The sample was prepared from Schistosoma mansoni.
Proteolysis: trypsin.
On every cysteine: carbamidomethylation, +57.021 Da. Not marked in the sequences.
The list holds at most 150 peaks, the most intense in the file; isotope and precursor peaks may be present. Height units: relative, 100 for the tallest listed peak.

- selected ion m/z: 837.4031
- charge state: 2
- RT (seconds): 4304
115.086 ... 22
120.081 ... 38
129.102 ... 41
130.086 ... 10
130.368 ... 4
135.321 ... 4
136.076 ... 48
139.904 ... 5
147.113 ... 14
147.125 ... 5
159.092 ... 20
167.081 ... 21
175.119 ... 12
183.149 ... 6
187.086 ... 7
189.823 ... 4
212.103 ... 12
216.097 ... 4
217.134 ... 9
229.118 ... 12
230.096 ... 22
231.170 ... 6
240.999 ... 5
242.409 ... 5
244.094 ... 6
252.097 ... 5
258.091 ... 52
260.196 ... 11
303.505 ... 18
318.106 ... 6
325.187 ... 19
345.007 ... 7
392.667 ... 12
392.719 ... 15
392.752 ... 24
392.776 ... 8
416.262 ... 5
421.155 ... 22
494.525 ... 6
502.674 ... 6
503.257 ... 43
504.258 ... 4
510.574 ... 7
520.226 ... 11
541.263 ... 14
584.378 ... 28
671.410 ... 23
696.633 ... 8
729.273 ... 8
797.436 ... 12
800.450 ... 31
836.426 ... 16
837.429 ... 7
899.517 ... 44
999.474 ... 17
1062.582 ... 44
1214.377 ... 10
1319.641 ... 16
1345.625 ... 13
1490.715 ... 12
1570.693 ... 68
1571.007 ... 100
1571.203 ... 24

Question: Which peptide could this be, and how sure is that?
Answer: [Gln->pyro-Glu]-QGWPCYVESPNILK 99%

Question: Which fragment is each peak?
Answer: y1-H2O at 129.10; y1-NH3 at 130.09; imm. Y at 136.08; y1 at 147.11; imm. W at 159.09; y2 at 260.20; int. PNI at 325.19; int. PCY at 421.16; int. PCYV at 520.23; y5 at 584.38; y6 at 671.41; y7 at 800.45; y8 at 899.52; y9 at 1062.58

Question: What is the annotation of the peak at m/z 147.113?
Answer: For m/z 147.113, the assignment is y1: the last residue (K), charge 1+.

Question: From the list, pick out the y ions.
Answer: y1, y2, y5, y6, y7, y8 and y9.